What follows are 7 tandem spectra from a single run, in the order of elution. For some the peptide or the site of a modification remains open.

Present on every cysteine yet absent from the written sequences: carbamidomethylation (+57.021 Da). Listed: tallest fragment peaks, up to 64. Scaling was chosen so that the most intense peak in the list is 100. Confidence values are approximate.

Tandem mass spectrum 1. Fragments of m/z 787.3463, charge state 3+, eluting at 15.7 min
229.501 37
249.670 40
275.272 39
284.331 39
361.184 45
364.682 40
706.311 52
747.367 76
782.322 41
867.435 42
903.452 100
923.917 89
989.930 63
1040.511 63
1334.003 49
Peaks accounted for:
y9 903.452
y18^2 923.917
y7 747.367
y10 1040.511
y3 361.184
Proposed peptide: GTSHMDSSSNQTSHGVISADEGR
Confidence in the match: about even, 60%

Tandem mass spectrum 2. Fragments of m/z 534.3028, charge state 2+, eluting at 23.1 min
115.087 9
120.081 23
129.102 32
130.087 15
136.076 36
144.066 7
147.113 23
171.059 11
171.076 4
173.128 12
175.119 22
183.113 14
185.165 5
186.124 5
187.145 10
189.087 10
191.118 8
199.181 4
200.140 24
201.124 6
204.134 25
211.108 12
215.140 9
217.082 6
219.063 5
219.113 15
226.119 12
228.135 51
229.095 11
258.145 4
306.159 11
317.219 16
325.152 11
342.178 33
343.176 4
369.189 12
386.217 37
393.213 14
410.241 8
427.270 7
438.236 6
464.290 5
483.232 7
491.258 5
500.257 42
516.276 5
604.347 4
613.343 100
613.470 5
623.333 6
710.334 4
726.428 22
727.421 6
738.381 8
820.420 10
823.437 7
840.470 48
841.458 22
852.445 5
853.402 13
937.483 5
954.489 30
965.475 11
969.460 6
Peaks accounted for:
y5 613.343
b2 228.135
y7 840.470
y4 500.257
y3 386.217
b3 342.178
a2 200.140
y1 175.119
y6 726.428
b2-17 211.108
y3-17 369.189
int. NN 229.095
b3-17 325.152
y4-17 483.232
y7-17 823.437
b4-17 438.236
y8-17 937.483
Proposed peptide: LNNILNPNR
Confidence in the match: almost certain, 99%
Elemental formula: C45H78N16O14 | Error: +2.5 ppm

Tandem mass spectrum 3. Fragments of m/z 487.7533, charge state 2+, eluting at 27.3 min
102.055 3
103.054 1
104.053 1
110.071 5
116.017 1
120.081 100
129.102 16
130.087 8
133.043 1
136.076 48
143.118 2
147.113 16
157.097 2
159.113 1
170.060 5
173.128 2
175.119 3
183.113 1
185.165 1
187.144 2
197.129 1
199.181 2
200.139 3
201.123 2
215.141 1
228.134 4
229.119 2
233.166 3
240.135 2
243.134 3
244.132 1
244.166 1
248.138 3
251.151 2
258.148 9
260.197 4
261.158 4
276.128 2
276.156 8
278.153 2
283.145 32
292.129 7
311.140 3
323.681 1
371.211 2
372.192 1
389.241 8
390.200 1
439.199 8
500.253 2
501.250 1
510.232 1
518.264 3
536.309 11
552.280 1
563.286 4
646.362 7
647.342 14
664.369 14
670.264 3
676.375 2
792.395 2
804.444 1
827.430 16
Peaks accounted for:
F immonium 120.081
Y immonium 136.076
a2 283.145
y6 827.430
y1-18 129.102
y1 147.113
y5 664.369
y5-17 647.342
y4 536.309
y2-18 258.148
y1-17 130.087
y2 276.156
y3 389.241
b3 439.199
y5-18 646.362
int. YQ 292.129
int. FI 261.158
b2 311.140
int. FI-28 233.166
int. IE 243.134
int. QFIE 518.264
E immonium 102.055
int. IE-28 215.141
y5-18^2 323.681
int. YQFI 552.280
Proposed peptide: FYQFIEK
Confidence in the match: almost certain, 99%
Elemental formula: C49H67N9O12 | Error: +1.2 ppm
Further peaks fit a co-eluting peptide: LHGSDCILGVEMK/3 at m/z 486.91, with b2 251.151, y2 278.153, b5 510.232, y5 563.286, b6 670.264, y6 676.375

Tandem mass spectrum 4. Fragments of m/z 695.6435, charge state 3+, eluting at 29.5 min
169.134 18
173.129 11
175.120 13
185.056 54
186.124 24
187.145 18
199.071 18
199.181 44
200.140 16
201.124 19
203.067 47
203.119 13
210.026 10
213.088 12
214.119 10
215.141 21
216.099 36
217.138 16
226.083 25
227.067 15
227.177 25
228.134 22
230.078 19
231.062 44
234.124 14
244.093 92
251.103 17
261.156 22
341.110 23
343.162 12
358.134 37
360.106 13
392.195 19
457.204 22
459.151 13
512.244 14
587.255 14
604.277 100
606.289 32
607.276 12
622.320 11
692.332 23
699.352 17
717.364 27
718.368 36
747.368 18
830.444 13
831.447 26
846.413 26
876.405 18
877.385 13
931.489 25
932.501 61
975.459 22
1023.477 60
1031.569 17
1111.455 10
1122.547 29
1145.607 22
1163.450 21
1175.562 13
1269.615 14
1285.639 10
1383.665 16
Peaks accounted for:
y8 1023.477
a2 203.067
b2 231.062
y9 1122.547
y11^2 692.332
y6 747.368
y7 876.405
y11 1383.665
y8^2 512.244
y10 1269.615
b3 360.106
Proposed peptide: DDEDNLNFVFENNKEDK
Confidence in the match: almost certain, 99%
Elemental formula: C88H129N23O36 | Error: +5.6 ppm

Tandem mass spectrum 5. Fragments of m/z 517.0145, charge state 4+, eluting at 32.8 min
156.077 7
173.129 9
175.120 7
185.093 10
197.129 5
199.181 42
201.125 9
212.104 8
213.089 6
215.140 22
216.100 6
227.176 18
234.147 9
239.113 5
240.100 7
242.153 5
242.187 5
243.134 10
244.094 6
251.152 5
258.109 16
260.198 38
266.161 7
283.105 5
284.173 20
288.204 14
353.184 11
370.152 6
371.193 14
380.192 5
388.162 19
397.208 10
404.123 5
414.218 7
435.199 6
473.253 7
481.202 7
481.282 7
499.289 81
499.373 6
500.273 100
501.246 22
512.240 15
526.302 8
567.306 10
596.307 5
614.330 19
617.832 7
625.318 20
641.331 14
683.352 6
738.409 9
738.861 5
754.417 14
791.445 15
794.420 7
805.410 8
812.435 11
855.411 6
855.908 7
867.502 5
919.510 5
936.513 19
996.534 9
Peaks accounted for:
a2 199.181
y2 284.173
b2 227.176
y5 641.331
y6 754.417
y9^2 567.306
y8 996.534
y4 526.302
y14^2 13C 855.908
y2-18 266.161
y10^2 617.832
y11^2 683.352
y14^2 855.411
y12-18^2 738.861
y7 867.502
Proposed peptide: ILETNEMTHEILDEIHK
Confidence in the match: almost certain, 99%
Elemental formula: C89H145N23O31S | Error: +4.4 ppm

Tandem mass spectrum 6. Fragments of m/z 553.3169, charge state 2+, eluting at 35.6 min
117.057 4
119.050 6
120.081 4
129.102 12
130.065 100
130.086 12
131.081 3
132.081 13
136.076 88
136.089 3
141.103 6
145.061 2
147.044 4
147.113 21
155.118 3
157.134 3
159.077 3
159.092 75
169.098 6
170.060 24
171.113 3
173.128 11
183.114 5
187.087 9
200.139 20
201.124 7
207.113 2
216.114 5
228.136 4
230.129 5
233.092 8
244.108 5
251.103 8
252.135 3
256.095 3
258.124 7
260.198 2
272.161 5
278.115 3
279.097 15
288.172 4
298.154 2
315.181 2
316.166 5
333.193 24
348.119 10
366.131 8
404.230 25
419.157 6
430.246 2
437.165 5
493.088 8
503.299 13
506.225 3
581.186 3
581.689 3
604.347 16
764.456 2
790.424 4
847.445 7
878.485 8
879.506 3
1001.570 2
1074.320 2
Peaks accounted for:
Y immonium 136.076
y1 147.113
a2 200.139
y1-18 129.102
y1-17 130.086
b2 228.136
int. NYLD 506.225
y6 764.456
y2 260.198
Proposed peptide: NINYLDLIK
Confidence in the match: highly likely, 95%
Elemental formula: C51H84N12O15 | Error: +1.2 ppm

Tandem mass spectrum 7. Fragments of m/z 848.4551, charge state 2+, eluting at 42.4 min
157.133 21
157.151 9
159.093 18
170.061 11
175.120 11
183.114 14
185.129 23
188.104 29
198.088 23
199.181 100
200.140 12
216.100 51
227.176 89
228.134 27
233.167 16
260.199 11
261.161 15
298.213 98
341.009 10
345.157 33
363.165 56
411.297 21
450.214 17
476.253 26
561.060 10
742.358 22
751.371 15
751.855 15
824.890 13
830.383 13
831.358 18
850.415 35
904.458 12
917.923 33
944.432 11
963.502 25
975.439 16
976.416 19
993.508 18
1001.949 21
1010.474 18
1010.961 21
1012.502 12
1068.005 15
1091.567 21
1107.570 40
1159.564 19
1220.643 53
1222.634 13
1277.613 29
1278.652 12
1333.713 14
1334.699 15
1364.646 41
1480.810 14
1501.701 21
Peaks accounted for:
b3 363.165
y10 1220.643
b2 216.100
y9 1107.570
b3-18 345.157
a2 188.104
b4 476.253
b2-18 198.088
y8 993.508
y11 1333.713
y12 1480.810
y2 260.199
Proposed peptide: NTFLINDDIYNLIK
Confidence in the match: highly likely, 90%
Elemental formula: C78H122N18O24 | Error: +4.5 ppm

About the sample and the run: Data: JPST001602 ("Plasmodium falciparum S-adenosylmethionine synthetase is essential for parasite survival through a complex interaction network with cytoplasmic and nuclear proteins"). The sample: organism: Plasmodium falciparum; strain: NF54; extract: streptavidin pull-down of biotinylated proteins; method: nanoLC-MS/MS Orbitrap Exploris 480 DDA positive mode. Proteins were proteolysed with trypsin. Peptides were fragmented with HCD.